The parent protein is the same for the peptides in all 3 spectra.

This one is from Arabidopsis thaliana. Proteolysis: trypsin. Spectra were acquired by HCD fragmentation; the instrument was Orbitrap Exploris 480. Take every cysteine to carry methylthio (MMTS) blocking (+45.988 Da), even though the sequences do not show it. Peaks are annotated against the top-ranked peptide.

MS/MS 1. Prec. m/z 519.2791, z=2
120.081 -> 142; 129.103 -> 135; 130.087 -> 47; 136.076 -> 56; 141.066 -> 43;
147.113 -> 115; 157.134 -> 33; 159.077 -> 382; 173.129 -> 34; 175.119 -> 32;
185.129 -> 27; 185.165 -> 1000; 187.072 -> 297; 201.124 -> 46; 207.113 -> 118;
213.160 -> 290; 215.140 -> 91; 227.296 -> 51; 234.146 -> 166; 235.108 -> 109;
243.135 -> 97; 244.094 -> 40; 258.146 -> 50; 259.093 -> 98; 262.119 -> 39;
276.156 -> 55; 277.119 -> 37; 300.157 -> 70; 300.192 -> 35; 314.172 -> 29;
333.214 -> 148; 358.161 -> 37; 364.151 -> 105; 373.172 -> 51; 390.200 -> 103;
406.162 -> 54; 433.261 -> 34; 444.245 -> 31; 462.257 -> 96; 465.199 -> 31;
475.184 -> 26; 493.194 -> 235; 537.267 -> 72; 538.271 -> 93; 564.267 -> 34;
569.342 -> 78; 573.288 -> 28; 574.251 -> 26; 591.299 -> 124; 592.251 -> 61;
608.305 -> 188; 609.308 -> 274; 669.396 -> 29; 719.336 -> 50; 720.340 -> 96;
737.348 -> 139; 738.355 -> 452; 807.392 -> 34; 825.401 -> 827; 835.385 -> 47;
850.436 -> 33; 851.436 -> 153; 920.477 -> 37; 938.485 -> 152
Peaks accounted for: 147.113 (y1); 234.146 (y2); 333.214 (y3); 462.257 (y4); 591.299 (y5); 825.401 (y7); 938.485 (y8); 213.160 (b2); 300.192 (b3); 129.103 (y1-H2O); 130.087 (y1-NH3); 444.245 (y4-H2O); 573.288 (y5-H2O); 807.392 (y7-H2O); 920.477 (y8-H2O); 185.165 (a2); 173.129 (LS-CO internal); 201.124 (LS internal); 207.113 (SF-CO internal); 235.108 (SF internal); 259.093 (EE internal); 277.119 (FE internal); 358.161 (EEV internal); 364.151 (SFE internal); 406.162 (FEE internal); 493.194 (SFEE internal); 120.081 (immonium F)
Peptide candidates:
#1 VLSFEEVSK 0.99

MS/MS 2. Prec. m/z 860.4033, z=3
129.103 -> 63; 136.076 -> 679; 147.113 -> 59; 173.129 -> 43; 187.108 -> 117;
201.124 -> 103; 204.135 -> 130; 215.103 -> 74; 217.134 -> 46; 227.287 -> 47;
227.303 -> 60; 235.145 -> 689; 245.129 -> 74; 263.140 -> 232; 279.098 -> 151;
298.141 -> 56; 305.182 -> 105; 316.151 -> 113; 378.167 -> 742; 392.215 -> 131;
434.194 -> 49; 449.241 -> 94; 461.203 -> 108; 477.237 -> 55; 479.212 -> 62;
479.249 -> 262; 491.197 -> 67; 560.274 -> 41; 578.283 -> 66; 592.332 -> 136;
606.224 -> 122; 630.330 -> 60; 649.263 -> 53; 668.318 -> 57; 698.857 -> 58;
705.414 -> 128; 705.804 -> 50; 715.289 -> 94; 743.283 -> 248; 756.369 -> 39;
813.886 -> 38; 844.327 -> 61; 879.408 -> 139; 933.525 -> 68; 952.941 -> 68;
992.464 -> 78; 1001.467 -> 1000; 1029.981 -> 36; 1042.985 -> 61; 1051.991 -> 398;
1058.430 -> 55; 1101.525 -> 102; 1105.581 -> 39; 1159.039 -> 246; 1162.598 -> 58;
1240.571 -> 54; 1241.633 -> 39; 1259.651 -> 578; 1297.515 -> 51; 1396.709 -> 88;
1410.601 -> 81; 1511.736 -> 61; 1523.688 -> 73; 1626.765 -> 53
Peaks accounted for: 147.113 (y1); 204.135 (y2); 305.182 (y3); 392.215 (y4); 479.249 (y5); 592.332 (y6); 705.414 (y7); 933.525 (y9); 1105.581 (y11); 1162.598 (y12); 1259.651 (y13); 630.330 (y13(2+)); 1396.709 (y14); 698.857 (y14(2+)); 1511.736 (y15); 756.369 (y15(2+)); 1626.765 (y16); 813.886 (y16(2+)); 879.408 (y17(2+)); 952.941 (y18(2+)); 1001.467 (y19(2+)); 1051.991 (y20(2+)); 1101.525 (y21(2+)); 1159.039 (y22(2+)); 1240.571 (y23(2+)); 263.140 (b2); 378.167 (b3); 477.237 (b4); 578.283 (b5); 129.103 (y1-H2O); 187.108 (y2-NH3); 1241.633 (y13-H2O); 992.464 (y19-H2O(2+)); 1042.985 (y20-H2O(2+)); 245.129 (b2-H2O); 560.274 (b5-H2O); 235.145 (a2); 449.241 (a4); 173.129 (VT-CO internal); 201.124 (VT internal); 215.103 (DV internal); 279.098 (YD internal); 298.141 (DVT-H2O internal); 316.151 (DVT internal); 479.212 (YDVT internal); 491.197 (PFMD internal); 606.224 (PFMDD internal); 743.283 (PFMDDH internal); 136.076 (immonium Y)
Peptide candidates:
#1 VYDVTPFMDDHPGGDEVLLSSTGK 0.99

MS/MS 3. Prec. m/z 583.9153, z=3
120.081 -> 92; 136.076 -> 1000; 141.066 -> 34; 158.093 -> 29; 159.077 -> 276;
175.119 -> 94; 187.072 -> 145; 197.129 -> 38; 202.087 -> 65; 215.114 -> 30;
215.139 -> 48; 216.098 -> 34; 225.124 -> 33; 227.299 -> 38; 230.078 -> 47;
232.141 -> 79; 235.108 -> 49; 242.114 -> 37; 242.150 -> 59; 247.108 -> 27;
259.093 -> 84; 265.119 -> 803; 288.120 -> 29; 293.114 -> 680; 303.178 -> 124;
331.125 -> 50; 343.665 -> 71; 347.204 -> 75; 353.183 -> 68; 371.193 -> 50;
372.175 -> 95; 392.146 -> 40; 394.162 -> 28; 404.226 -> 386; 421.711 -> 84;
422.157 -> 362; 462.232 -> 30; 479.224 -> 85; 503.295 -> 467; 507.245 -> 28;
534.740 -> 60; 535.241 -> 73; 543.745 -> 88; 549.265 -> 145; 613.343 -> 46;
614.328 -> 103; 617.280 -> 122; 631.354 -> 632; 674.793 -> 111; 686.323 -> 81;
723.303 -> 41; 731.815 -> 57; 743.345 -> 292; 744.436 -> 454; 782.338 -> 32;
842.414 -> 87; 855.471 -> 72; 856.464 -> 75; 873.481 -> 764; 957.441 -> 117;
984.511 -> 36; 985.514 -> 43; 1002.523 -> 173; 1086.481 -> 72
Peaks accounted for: 175.119 (y1); 347.204 (y3); 462.232 (y4); 549.265 (y5); 686.323 (y6); 343.665 (y6(2+)); 743.345 (y7); 372.175 (y7(2+)); 842.414 (y8); 421.711 (y8(2+)); 957.441 (y9); 479.224 (y9(2+)); 1086.481 (y10); 543.745 (y10(2+)); 617.280 (y11(2+)); 674.793 (y12(2+)); 731.815 (y13(2+)); 782.338 (y14(2+)); 187.072 (b2); 288.120 (b3); 158.093 (y1-NH3); 534.740 (y10-H2O(2+)); 723.303 (y13-NH3(2+)); 159.077 (a2); 331.125 (TND internal); 392.146 (DFE internal); 120.081 (immonium F); 535.241 (y10-H2O(2+) iso1)
Peptide candidates:
#1 DATNDFEDVGHSDTAR 0.99

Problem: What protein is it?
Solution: Cytochrome b5 isoform E (CYTB5-E, Q42342).

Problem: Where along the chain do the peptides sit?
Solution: VLSFEEVSK (7-15), VYDVTPFMDDHPGGDEVLLSSTGK (30-53), DATNDFEDVGHSDTAR (54-69).

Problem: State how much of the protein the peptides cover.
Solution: 49/134 residues (37%).